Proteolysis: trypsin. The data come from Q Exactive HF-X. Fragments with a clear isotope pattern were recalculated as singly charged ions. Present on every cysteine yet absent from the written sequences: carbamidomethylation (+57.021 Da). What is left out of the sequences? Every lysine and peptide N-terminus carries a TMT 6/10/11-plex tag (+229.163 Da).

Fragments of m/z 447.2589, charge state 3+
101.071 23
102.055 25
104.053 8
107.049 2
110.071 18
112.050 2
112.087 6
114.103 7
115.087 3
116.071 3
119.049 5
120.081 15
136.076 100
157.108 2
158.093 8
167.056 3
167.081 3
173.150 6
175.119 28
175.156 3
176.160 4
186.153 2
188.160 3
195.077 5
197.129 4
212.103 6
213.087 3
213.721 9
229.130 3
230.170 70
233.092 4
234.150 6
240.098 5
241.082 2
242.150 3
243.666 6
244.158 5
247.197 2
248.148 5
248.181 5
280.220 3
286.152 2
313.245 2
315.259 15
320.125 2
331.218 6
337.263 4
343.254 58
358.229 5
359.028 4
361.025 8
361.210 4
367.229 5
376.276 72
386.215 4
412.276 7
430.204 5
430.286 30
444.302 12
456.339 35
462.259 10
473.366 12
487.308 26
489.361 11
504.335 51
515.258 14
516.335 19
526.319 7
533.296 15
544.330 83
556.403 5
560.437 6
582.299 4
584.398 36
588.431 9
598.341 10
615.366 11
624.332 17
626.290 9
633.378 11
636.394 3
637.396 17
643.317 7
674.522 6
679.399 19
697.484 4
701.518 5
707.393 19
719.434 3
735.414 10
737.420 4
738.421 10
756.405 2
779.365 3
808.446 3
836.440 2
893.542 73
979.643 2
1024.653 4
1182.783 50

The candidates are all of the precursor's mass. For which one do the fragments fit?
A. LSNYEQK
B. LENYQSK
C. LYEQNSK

A, sequence LSNYEQK. In terms of matched b and y ions, the counts are 8 for A, 2 for B and 2 for C.

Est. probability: 0.99
Ion assignments:
imm Q: 101.071
imm E: 102.055
imm Y: 136.076
cleaved tag: 230.170
y2-NH3²⁺: 244.158
a1: 315.259
b1: 343.254
y1: 376.276
b2-H2O: 412.276
b2: 430.286
y2-NH3: 487.308
y2: 504.335
a3: 516.335
b3-H2O: 526.319
b3: 544.330
y3-H2O: 615.366
y3: 633.378
a4: 679.399
b4: 707.393
a5: 808.446
b5: 836.440